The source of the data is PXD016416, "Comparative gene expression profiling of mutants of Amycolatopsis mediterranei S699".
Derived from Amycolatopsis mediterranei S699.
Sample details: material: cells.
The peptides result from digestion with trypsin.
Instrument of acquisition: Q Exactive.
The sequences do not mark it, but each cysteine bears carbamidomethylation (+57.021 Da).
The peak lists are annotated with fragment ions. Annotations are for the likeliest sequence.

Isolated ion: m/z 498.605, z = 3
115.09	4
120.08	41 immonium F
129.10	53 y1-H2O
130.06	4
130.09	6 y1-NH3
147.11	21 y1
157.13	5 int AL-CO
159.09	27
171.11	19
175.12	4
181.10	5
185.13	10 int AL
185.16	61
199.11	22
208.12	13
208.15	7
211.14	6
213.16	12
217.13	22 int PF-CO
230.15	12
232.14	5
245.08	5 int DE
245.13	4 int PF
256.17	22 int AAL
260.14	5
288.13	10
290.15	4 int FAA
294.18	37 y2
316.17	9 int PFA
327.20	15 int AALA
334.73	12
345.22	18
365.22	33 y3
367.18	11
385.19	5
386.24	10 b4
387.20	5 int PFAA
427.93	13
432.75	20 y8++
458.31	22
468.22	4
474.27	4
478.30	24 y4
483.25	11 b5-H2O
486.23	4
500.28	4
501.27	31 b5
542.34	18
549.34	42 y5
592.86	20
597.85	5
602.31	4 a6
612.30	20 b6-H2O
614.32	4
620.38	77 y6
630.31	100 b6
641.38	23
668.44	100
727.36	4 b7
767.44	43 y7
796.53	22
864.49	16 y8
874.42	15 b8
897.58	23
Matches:
1. KASVDEPFAALAFK - 99%
Mods: none; Elemental formula: C70H108N16O20; Share of listed intensity explained: 57%; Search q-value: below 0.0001; From protein: Elongation factor G (fusA, A0A9R0NRC4); Protein's organism: Amycolatopsis mediterranei; Measured neutral mass: 1492.793 Da; Order not shown by the fragments: K1-V4
Probable co-eluting peptide: LVPTWTKPIIIGR, 3+, precursor 498.64. Ions: 175.12 is y1 | 213.16 is b2 | 232.14 is y2 | 345.22 is y3 | 458.31 is y4 | 668.44 is y6 | 796.53 is y7 | 897.58 is y8